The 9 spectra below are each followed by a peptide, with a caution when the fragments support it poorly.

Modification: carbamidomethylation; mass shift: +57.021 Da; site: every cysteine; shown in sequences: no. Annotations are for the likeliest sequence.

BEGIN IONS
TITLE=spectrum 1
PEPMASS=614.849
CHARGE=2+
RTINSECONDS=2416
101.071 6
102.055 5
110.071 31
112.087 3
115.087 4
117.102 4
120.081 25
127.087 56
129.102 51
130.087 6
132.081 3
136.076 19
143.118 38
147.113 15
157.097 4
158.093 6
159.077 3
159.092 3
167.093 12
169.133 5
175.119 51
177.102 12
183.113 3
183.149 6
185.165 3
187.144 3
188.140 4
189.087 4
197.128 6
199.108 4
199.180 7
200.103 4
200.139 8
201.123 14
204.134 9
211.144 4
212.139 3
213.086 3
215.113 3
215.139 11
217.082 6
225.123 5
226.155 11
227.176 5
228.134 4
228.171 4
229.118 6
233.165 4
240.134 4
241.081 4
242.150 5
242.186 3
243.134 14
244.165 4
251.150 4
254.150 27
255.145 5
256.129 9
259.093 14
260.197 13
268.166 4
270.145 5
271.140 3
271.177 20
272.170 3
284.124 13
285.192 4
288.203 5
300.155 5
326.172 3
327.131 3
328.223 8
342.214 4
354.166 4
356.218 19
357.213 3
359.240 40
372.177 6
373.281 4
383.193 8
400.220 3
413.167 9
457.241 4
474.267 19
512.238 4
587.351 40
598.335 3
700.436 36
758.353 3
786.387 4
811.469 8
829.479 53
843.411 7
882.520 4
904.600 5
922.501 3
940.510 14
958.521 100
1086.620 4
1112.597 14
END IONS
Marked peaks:
175.119  y(1) +R
288.203  y(2) +I
359.240  y(3) +A
474.267  y(4) +D
587.351  y(5) +I
700.436  y(6) +I
829.479  y(7) +E
958.521  y(8) +E
1086.620  y(9) +K
271.177  b(2) +[Carbamyl]-VK
400.220  b(3) +E
158.093  y(1)-NH3
342.214  y(3)-NH3
457.241  y(4)-NH3
811.469  y(7)-H2O
940.510  y(8)-H2O
254.150  b(2)-NH3
383.193  b(3)-NH3
512.238  b(4)-NH3
115.087  a(1)
199.180  int(II-CO)
201.123  int(ID-CO)
215.139  int(EI-CO)
225.123  int(EI-H2O)
227.176  int(II)
229.118  int(ID)
241.081  int(EE-H2O)
243.134  int(EI)
259.093  int(EE)
300.155  int(IDA)
354.166  int(EEI-H2O)
356.218  int(EII)
372.177  int(EEI)
102.055  imm(E)
112.087  imm(R-NH3)
Top candidate: [Carbamyl]-VKEEIIDAIR
Est. probability: 99%

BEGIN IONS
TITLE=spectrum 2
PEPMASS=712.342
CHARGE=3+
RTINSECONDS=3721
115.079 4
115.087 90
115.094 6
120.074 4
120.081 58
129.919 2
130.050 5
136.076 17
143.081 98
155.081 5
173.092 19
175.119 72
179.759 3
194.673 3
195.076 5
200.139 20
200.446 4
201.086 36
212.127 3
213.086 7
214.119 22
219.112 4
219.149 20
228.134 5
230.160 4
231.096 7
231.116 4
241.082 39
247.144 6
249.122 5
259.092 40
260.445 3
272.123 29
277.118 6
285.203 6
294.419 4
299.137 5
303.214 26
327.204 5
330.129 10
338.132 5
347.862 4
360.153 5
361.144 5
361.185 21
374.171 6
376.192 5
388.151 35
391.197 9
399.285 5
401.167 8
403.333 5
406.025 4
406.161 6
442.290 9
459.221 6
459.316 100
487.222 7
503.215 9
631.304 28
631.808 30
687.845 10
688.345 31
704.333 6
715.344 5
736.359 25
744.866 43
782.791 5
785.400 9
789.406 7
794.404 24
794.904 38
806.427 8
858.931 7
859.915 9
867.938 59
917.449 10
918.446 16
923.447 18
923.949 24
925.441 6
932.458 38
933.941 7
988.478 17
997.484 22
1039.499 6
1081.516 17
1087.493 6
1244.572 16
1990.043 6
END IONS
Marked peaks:
175.119  y(1) +R
459.316  y(3) +KR
230.160  y(3)²⁺
806.427  y(6) +TMD
631.304  y(9)²⁺ +YYE
687.845  y(10)²⁺ +I
744.866  y(11)²⁺ +N
794.404  y(12)²⁺ +V
867.938  y(13)²⁺ +F
932.458  y(14)²⁺ +E
143.081  b(2) +AA
272.123  b(3) +E
401.167  b(4) +E
442.290  y(3)-NH3
688.345  y(5)-NH3
789.406  y(6)-NH3
917.449  y(7)-H2O
918.446  y(7)-NH3
1081.516  y(8)-NH3
1244.572  y(9)-NH3
736.359  y(11)-NH3²⁺
785.400  y(12)-H2O²⁺
858.931  y(13)-H2O²⁺
923.447  y(14)-H2O²⁺
923.949  y(14)-NH3²⁺
988.478  y(15)-NH3²⁺
115.087  a(2)
173.092  int(AE-CO)
200.139  int(NI-CO)
201.086  int(AE)
213.086  int(ET-H2O)
214.119  int(VN)
219.149  int(FV-CO)
228.134  int(NI)
231.096  int(ET)
241.082  int(EE-H2O)
247.144  int(FV)
249.122  int(EF-CO)
259.092  int(EE)
277.118  int(EF)
285.203  int(KR)
327.204  int(VNI)
330.129  int(AEE)
361.185  int(FVN)
388.151  int(EEF-H2O)
391.197  int(NIY)
406.161  int(EEF)
120.081  imm(F)
136.076  imm(Y)
631.808  y(9)²⁺ isotope
794.904  y(12)²⁺ isotope
Top candidate: AAEEFVNIYYETMDKRR
Est. probability: 98%

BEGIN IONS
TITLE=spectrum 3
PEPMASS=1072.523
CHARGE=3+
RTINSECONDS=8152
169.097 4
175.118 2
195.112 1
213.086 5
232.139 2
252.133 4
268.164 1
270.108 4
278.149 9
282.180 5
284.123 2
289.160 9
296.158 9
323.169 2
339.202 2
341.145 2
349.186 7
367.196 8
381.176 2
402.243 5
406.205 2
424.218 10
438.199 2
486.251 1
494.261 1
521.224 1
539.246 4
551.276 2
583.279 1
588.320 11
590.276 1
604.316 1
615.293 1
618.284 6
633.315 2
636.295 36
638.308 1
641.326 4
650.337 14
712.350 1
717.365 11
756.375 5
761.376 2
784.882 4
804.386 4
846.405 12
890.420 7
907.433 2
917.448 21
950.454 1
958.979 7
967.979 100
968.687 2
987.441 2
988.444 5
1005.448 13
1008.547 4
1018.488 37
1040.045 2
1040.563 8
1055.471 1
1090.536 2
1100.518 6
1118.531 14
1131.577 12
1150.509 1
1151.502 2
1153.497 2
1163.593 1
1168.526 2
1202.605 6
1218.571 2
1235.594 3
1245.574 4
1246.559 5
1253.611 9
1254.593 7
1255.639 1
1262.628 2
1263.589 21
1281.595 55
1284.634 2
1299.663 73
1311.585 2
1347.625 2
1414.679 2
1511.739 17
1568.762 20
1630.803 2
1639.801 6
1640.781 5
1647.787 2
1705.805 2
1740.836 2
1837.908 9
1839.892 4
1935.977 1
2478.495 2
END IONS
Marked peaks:
175.118  y(1) +R
232.139  y(2) +G
289.160  y(3) +G
402.243  y(4) +L
588.320  y(5) +W
717.365  y(6) +E
846.405  y(7) +E
917.448  y(8) +A
1018.488  y(9) +T
1131.577  y(10) +L
1202.605  y(11) +A
1299.663  y(12) +P
650.337  y(12)²⁺
1414.679  y(13) +D
1511.739  y(14) +P
756.375  y(14)²⁺
1568.762  y(15) +G
784.882  y(15)²⁺
1639.801  y(16) +A
1740.836  y(17) +T
1837.908  y(18) +P
967.979  y(19)²⁺ +P
486.251  b(4)
633.315  b(5) +F
761.376  b(6) +Q
890.420  b(7) +E
1005.448  b(8) +D
1118.531  b(9) +L
1281.595  b(10) +Y
1647.787  b(14)
641.326  y(12)-H2O²⁺
958.979  y(19)-H2O²⁺
987.441  b(8)-H2O
1100.518  b(9)-H2O
1263.589  b(10)-H2O
1090.536  b(20)-H2O²⁺
169.097  int(PA)
195.112  int(PP)
213.086  int(PD)
270.108  int(GPD)
278.149  int(PPT-H2O)
282.180  int(PAL)
284.123  int(DPA)
296.158  int(PPT)
341.145  int(AGPD)
367.196  int(PPTA)
381.176  int(PDPA)
424.218  int(PPTAG)
494.261  int(PDPAL)
521.224  int(EDLY)
539.246  int(PTAGPD)
Top candidate: [Acetyl]-KSDLFQEDLYPPTAGPDPALTAEEWLGGR
Est. probability: 99%

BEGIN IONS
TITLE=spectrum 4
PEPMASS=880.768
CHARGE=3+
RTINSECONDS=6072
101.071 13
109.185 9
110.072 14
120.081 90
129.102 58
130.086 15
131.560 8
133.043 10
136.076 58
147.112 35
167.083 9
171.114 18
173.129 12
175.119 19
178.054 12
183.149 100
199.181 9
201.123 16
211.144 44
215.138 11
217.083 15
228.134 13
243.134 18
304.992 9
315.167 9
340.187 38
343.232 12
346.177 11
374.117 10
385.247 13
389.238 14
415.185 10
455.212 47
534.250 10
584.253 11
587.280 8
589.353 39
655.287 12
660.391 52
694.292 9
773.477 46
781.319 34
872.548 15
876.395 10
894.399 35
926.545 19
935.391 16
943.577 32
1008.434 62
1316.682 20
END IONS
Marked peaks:
147.112  y(1) +K
389.238  y(3) +LE
589.353  y(5) +SL
660.391  y(6) +A
773.477  y(7) +I
872.548  y(8) +V
943.577  y(9) +A
1316.682  y(12) +EDE
129.102  y(1)-H2O
130.086  y(1)-NH3
926.545  y(9)-NH3
315.167  int(SLN)
340.187  int(PIE)
374.117  int(EDE)
455.212  int(PIED)
584.253  int(PIEDE)
655.287  int(PIEDEA)
133.043  imm(C(cam))
136.076  imm(Y)
Top candidate: [Acetyl]-M[Oxidation]VYSTCSLNPIEDEAVIASLLEK
Est. probability: 90%

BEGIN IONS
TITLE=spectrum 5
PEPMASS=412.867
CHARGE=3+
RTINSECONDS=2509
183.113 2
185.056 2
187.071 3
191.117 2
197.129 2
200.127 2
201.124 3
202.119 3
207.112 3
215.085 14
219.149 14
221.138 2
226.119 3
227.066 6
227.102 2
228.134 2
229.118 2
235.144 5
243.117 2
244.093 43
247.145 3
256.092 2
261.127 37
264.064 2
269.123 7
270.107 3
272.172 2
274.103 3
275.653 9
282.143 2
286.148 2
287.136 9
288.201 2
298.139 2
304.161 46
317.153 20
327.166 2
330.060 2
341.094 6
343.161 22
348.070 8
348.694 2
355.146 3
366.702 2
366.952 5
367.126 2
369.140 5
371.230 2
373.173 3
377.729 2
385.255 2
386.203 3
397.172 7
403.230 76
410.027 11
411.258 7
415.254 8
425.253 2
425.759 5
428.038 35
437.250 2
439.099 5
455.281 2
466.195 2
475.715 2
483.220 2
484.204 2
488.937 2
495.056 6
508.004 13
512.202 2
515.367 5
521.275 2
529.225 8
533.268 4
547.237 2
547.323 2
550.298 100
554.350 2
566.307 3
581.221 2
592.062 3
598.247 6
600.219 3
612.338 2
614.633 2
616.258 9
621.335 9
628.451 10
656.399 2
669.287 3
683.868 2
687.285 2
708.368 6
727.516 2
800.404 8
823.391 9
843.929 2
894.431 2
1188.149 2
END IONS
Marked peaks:
304.161  y(2) +ER
403.230  y(3) +V
202.119  y(3)²⁺
550.298  y(4) +F
275.653  y(4)²⁺
621.335  y(5) +A
708.368  y(6) +S
823.391  y(7) +N[Deamidated]
894.431  y(8) +A
244.093  b(2) +DQ
343.161  b(3) +V
529.225  b(5) +AN[Deamidated]
616.258  b(6) +S
286.148  y(2)-H2O
287.136  y(2)-NH3
386.203  y(3)-NH3
533.268  y(4)-NH3
227.066  b(2)-NH3
397.172  b(4)-NH3
512.202  b(5)-NH3
598.247  b(6)-H2O
669.287  b(7)-H2O
187.071  int(AN[Deamidated])
201.124  int(VE-CO)
219.149  int(FV-CO)
228.134  int(QV)
229.118  int(VE)
247.145  int(FV)
256.092  int(AN[Deamidated]S-H2O)
274.103  int(AN[Deamidated]S)
373.173  int(VAN[Deamidated]S)
Top candidate: DQVAN[Deamidated]SAFVER
Est. probability: 99%

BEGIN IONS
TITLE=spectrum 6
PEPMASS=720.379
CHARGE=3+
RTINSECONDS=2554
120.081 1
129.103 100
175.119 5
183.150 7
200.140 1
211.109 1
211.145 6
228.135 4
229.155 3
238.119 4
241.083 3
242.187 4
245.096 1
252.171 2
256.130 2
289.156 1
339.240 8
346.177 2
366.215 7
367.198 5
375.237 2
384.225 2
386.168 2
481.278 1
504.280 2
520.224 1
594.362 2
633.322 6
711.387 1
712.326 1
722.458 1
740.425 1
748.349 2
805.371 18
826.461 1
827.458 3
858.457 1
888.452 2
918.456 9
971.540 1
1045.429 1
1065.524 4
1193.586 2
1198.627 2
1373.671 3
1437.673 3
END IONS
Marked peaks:
175.119  y(1) +R
375.237  y(3) +TV
504.280  y(4) +E
633.322  y(5) +E
748.349  y(6) +D
805.371  y(7) +G
918.456  y(8) +L
1065.524  y(9) +F
1193.586  y(10) +Q
339.240  int(LKP)
120.081  imm(F)
Top candidate: [Carbamyl]-N[Deamidated]LKPIKPMQFLGDEETVR
Est. probability: 90%

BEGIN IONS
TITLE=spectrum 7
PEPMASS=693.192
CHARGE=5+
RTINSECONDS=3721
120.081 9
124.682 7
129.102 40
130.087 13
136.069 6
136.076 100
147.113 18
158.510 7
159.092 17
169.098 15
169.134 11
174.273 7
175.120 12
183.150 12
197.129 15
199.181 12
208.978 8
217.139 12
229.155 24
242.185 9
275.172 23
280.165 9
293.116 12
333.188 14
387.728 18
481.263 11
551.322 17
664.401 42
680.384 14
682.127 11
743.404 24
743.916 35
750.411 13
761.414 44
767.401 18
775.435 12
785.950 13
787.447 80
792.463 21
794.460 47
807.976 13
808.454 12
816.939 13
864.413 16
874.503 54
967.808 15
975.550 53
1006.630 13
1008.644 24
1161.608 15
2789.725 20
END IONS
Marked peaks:
147.113  y(1) +K
275.172  y(3) +GA
551.322  y(5) +YL
664.401  y(6) +L
792.463  y(7) +Q
794.460  y(15)²⁺
197.129  b(2) +VP
743.404  b(13)²⁺
129.102  y(1)-H2O
130.087  y(1)-NH3
775.435  y(7)-NH3
1161.608  y(11)-NH3
785.950  y(15)-NH3²⁺
169.134  a(2)
120.081  imm(F)
136.076  imm(Y)
Top candidate: VPISLSIDRLEFDLLYPAIKGDTIQLYLGAK
Est. probability: 90%

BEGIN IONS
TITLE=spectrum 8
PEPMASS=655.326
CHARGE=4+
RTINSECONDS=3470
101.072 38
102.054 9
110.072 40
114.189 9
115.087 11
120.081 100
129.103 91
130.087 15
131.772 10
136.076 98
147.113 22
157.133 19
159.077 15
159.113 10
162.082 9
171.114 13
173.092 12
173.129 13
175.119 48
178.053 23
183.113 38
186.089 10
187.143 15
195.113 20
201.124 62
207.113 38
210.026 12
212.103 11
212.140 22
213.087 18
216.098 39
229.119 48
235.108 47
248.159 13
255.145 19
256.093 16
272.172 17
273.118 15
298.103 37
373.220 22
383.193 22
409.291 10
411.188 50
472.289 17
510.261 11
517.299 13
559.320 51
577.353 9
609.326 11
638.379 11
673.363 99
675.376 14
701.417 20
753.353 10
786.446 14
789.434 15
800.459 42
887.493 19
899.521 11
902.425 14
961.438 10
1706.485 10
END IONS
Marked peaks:
175.119  y(1) +R
272.172  y(2) +P
373.220  y(3) +T
472.289  y(4) +V
559.320  y(5) +S
673.363  y(6) +N
786.446  y(7) +L
887.493  y(8) +T
229.119  b(2) +ID
255.145  y(2)-NH3
201.124  a(2)
101.072  imm(Q)
102.054  imm(E)
110.072  imm(H)
120.081  imm(F)
Top candidate: IDSQTNSSHLKDEFQTLNSVTPR as its M+1 isotope
Est. probability: 75%
Alternative assignments: IDSQTN[Deamidated]SSHLKDEFQTLNSVTPR (prob. 5%); something else (prob. 20%)
A deamidated peptide is hard to tell from a heavier isotope of the unmodified one.

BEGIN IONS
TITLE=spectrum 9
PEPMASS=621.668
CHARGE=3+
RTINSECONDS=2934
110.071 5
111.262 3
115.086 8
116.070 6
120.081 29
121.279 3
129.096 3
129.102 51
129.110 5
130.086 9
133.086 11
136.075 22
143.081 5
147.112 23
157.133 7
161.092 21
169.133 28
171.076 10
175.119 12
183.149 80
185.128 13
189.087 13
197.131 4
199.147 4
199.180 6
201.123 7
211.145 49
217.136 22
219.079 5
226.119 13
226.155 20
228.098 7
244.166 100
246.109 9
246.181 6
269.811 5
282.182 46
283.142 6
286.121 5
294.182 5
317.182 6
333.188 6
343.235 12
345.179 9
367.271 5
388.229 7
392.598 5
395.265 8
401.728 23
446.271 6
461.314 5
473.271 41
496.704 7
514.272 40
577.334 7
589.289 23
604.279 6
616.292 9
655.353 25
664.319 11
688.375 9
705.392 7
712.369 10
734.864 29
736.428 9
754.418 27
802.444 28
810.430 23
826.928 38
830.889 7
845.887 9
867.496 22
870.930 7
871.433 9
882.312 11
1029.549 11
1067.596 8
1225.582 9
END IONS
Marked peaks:
147.112  y(1) +K
244.166  y(2) +P
343.235  y(3) +V
1029.549  y(9)
734.864  y(12)²⁺ +FYE
826.928  y(14)²⁺ +AL
211.145  b(2) +PL
282.182  b(3) +A
395.265  b(4) +L
705.392  b(6) +FY
810.430  b(14)²⁺
129.102  y(1)-H2O
130.086  y(1)-NH3
226.155  y(2)-H2O
183.149  a(2)
367.271  a(4)
120.081  imm(F)
136.075  imm(Y)
Top candidate: PLALFYENSKLDEVPK
Est. probability: 99%

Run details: The sample under study is from Homo sapiens. Peptides were generated by digestion with trypsin. The fragmentation method was HCD.